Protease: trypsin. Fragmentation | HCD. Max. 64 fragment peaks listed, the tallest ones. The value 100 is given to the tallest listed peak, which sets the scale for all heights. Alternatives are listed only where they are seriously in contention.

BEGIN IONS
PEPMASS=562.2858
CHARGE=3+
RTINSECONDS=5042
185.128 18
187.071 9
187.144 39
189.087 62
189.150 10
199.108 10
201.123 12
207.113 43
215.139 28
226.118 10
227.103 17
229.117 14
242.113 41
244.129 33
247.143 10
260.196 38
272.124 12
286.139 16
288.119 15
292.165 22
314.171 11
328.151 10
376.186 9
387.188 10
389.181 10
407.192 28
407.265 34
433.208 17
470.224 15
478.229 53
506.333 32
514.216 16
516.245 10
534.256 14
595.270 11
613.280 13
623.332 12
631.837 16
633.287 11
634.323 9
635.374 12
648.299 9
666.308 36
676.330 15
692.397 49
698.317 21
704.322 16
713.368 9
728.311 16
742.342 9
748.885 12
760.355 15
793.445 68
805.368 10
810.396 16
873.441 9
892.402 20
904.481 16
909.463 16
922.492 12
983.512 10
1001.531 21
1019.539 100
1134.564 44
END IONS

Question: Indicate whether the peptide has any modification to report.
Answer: None.

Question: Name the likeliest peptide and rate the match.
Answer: STAYKDPETGEVFIK
Confidence: very high, 99%

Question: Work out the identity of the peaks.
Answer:
ion	m/z
GE internal	187.071
b2	189.087
PE-CO internal	199.108
EV-CO internal	201.123
PE internal	227.103
EV internal	229.117
b3-H2O	242.113
KD internal	244.129
VF internal	247.143
y2	260.196
GEV internal	286.139
ETG internal	288.119
YK internal	292.165
PET internal	328.151
EVF internal	376.186
TGEV internal	387.188
YKD internal	407.192
y3	407.265
GEVF internal	433.208
KDPE internal	470.224
AYKD internal	478.229
y4	506.333
PETGE internal	514.216
b5-NH3	534.256
PETGEV internal	613.280
y11²⁺	631.837
y5	635.374
b6-H2O	648.299
b6	666.308
y6	692.397
b13-H2O²⁺	704.322
y12²⁺	713.368
y13²⁺	748.885
y7	793.445
b8	892.402
y8-H2O	904.481
y8	922.492
y9-H2O	1001.531
y9	1019.539
y10	1134.564

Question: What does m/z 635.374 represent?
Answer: The ion at m/z 635.374 is y5, corresponding to the last 5 residues (EVFIK), charge 1+.